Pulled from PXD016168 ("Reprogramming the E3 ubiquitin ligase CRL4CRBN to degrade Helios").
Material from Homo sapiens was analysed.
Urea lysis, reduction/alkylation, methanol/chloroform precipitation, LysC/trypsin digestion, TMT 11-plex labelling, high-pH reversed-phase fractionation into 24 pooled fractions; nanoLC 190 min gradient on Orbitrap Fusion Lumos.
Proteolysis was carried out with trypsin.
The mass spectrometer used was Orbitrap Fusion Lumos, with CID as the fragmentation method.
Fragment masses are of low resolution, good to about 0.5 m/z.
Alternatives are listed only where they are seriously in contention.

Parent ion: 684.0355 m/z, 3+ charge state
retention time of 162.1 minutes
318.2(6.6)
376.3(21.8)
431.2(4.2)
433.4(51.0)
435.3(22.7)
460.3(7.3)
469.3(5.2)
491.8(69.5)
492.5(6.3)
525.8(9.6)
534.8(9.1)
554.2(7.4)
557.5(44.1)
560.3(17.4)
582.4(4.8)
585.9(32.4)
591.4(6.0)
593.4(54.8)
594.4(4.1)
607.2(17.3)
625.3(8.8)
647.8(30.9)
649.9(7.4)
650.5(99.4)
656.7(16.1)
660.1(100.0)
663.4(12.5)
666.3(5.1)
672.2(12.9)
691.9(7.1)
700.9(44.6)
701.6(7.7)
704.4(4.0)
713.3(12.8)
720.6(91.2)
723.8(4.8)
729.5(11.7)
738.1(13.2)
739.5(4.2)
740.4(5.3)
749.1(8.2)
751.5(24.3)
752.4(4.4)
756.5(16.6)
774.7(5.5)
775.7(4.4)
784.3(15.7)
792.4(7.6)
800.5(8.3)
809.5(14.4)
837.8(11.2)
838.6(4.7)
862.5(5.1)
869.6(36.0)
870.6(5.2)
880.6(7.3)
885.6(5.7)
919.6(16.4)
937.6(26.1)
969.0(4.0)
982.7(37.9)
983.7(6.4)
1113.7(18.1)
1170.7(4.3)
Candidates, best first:
* (+229.16)-C(+57.02)GIPVIIMGETGC(+57.02)GK(+229.16) | 99%
Modified residues: a TMT 6/10/11-plex tag on the N-terminus, carbamidomethylation on C1, carbamidomethylation on C13 and a TMT 6/10/11-plex tag on K15
Precursor error: +1.0 ppm
Share of listed intensity explained: 74%
Cleavages seen: 11 of 14
Stretches of unproven order: C1-I3, P4-V5
Fragment ions: b10(2+) or y4 at 650.5, b12-H2O(2+) at 720.6, b7(2+) at 491.8, y3 at 593.4, y2 at 433.4, b11(2+) at 700.9, b8(2+) at 557.5, b7 at 982.7, b6 at 869.6, b9(2+) at 585.9, y10(2+) at 647.8, y7 at 937.6, y5 at 751.5, b6(2+) at 435.3, y1 at 376.3, b8 at 1113.7, b3 at 560.3, b5 at 756.5, y7-H2O at 919.6, b13(2+) at 809.5, b12(2+) at 729.5, b14(2+) at 837.8, y8-H2O(2+) at 525.8, y8(2+) at 534.8, b13-H2O(2+) at 800.5, y6 at 880.6, y7-H2O(2+) at 460.3, b11-H2O(2+) at 691.9, b7 M+1 at 983.7, y9(2+) at 591.4, y7(2+) at 469.3, b6 M+1 at 870.6, y6-H2O at 862.5, y9-H2O(2+) at 582.4, y5 M+1 at 752.4, b9 at 1170.7, y3 M+1 at 594.4